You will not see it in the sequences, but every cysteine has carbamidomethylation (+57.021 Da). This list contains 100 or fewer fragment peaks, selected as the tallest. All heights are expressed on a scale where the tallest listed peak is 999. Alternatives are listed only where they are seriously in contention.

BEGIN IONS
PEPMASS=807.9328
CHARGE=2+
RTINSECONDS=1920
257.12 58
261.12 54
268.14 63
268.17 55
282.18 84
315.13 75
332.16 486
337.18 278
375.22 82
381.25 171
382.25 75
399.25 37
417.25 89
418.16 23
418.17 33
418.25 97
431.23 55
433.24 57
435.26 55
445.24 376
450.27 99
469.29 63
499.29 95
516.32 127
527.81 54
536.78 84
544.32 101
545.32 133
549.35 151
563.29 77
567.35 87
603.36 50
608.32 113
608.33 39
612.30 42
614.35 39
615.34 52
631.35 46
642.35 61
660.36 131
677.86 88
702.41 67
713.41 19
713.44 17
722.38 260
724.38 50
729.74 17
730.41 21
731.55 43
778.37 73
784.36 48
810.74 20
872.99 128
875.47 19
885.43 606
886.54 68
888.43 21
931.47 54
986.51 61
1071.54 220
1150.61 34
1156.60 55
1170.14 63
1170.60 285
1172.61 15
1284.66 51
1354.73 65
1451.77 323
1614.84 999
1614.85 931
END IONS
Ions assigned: 261.12 = b2 | 282.18 = int(PAI) | 332.16 = b3 | 381.25 = int(PAIV) | 417.25 = a4 | 445.24 = b4 | 516.32 = a5 | 544.32 = b5 | 567.35 = int(PAIVSV) | 608.33 = y5 | 631.35 = b6 | 642.35 = y12^2 | 677.86 = y13^2 | 702.41 = a7 | 722.38 = y7 | 730.41 = b7 | 875.47 = b8-H2O | 885.43 = y8 | 1071.54 = y10 | 1170.60 = y11 | 1354.73 = y13 | 1451.77 = y14 | 1614.84 = p
Interpretation: YPAIVSVYGGPHAQR
Confidence: 0.90
Modified residues: none
Elemental formula: C74H111N21O20
Calculated monoisotopic mass: 1613.8314 Da
Error: +12.1 ppm
Explained intensity: 54%
Cleavages seen: 9 of 14
Source protein: Xaa-pro dipeptidyl-peptidase (CCNA_02237, A0A0H3CBJ5)
Protein's organism: Caulobacter vibrioides
Precursor neutral mass: 1613.851 Da

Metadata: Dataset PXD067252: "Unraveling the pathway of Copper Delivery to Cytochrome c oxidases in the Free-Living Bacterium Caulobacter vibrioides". Sample organism: Caulobacter vibrioides NA1000. Experimental condition: strain: NA1000; material: whole cells. For digestion, trypsin was used. Mass spectrometer: timsTOF Pro.